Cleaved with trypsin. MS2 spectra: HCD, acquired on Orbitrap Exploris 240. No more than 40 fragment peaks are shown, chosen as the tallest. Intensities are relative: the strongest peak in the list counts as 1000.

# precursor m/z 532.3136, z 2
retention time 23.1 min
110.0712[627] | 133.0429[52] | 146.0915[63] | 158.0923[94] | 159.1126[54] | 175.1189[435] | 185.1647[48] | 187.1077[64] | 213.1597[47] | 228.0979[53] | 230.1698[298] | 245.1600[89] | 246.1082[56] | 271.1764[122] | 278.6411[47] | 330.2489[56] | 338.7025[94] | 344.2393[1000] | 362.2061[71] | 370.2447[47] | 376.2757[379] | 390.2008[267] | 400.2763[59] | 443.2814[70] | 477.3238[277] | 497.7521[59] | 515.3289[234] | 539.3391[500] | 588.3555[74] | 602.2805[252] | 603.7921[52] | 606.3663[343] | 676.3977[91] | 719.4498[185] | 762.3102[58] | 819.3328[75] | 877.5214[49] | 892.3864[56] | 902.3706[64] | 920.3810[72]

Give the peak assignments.
376.28 = y1; 477.32 = y2; 606.37 = y3; 719.45 = y4; 877.52 = y6; 187.11 = b2; 588.36 = y3-H2O; 159.11 = a2; 228.10 = int. SGT-H2O; 246.11 = int. SGT; 230.17 = cleaved tag

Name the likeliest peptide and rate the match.
VSGTLETK[+229.1629]
Probability: 99%

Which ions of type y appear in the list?
y1, y2, y3, y4 and y6.

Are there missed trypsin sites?
Missed cleavages: none.